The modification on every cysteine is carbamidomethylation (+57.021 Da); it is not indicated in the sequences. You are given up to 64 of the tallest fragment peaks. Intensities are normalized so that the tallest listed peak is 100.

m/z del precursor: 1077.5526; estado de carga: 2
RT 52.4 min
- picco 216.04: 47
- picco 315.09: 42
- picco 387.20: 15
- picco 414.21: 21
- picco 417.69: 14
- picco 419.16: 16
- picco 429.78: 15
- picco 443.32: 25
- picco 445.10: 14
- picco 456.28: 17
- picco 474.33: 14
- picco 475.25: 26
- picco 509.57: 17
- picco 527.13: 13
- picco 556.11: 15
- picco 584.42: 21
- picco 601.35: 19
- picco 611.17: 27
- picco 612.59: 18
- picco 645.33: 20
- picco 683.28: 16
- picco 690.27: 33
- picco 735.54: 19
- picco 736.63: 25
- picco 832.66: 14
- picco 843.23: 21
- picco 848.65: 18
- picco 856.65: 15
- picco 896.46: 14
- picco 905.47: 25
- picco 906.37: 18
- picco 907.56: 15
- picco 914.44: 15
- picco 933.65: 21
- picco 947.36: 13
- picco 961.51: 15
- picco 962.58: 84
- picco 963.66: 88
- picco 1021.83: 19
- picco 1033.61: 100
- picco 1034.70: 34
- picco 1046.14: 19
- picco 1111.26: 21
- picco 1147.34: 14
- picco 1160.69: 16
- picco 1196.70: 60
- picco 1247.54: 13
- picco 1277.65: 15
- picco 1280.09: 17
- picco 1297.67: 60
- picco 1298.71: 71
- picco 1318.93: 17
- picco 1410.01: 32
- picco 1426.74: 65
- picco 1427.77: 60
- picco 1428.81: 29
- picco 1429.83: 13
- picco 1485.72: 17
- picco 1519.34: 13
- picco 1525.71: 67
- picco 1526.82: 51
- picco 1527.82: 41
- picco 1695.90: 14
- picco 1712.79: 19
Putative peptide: SQVAGWVETYAGGLNFVTVR
Assignment confidence: secure
Elemental formula: C98H148N26O29; Calculated mass: 2153.0906 Da; Backbone bonds with an ion: 13 of 19; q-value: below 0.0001; Precursor neutral mass: 2153.091 Da; Order not shown by the fragments: S1-Q2, A4-G5, N15-F16, V17-R20
Fragment ions: 1033.61 y10 | 962.58 y9 | 1525.71 y14 | 1426.74 y13 | 1196.70 y11 | 1297.67 y12 | 1427.77 y13 13C | 1526.82 y14 13C | 216.04 b2 | 315.09 b3 | 1034.70 y10 13C | 611.17 b6-H2O | 443.32 b5 | 905.47 y8 | 735.54 y6 | 601.35 a6 | 848.65 y7 | 906.37 y8 13C | 456.28 y4-H2O | 856.65 y15 2+ | 474.33 y4

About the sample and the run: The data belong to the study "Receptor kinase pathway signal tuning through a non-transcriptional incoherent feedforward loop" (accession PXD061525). This sample is of Arabidopsis thaliana origin. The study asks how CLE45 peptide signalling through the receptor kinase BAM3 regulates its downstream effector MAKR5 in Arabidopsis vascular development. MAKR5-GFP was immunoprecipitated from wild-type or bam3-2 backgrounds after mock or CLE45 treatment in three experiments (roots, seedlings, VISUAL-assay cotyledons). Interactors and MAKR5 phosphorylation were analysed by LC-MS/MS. For digestion, trypsin was used. Instrument | Orbitrap Fusion. Fragment masses are of low resolution, good to about 0.5 m/z.